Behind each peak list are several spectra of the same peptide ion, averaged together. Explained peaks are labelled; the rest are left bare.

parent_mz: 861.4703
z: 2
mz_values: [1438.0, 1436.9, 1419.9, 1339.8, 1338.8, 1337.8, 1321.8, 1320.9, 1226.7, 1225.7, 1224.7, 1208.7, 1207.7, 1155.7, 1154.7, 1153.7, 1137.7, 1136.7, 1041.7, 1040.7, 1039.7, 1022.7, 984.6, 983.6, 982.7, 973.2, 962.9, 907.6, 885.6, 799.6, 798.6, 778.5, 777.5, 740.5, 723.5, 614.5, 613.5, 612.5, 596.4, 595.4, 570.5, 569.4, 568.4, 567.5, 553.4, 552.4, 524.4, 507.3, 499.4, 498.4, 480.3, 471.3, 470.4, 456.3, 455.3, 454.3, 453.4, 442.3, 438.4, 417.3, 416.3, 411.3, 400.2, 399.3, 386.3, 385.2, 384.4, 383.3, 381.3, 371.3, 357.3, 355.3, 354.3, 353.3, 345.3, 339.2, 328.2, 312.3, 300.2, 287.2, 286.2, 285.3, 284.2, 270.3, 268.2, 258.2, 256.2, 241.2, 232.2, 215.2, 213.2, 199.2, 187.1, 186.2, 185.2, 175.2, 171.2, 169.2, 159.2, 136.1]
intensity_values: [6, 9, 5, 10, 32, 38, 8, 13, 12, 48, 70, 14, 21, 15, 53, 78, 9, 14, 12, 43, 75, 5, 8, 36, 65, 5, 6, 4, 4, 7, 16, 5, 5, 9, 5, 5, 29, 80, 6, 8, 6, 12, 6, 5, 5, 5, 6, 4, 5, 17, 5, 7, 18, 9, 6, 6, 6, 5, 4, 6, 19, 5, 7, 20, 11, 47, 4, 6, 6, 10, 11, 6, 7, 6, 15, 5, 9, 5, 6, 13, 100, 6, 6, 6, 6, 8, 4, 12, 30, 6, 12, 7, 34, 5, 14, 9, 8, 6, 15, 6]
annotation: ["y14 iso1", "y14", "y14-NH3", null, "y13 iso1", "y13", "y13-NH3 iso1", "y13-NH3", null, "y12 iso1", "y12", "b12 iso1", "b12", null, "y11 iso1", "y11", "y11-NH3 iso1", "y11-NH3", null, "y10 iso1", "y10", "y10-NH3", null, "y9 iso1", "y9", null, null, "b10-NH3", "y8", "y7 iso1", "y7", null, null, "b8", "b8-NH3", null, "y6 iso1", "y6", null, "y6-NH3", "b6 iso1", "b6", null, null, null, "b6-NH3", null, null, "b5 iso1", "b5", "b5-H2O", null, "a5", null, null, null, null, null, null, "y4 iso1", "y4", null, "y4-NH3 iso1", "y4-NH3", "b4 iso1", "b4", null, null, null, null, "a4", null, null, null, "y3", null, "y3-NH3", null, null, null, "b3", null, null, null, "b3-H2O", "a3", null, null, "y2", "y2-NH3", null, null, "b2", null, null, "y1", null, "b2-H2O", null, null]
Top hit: DAVVLANGPSWPVALGR
Conf.: 0.99
Lower-ranked matches: nothing close
Mods: none
Share of listed intensity explained: 78%
Bond coverage: 15 of 16

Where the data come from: The origin of the sample is Zea mays. The fragments were produced by HCD. The fragment scans are low resolution (about ±0.5 m/z).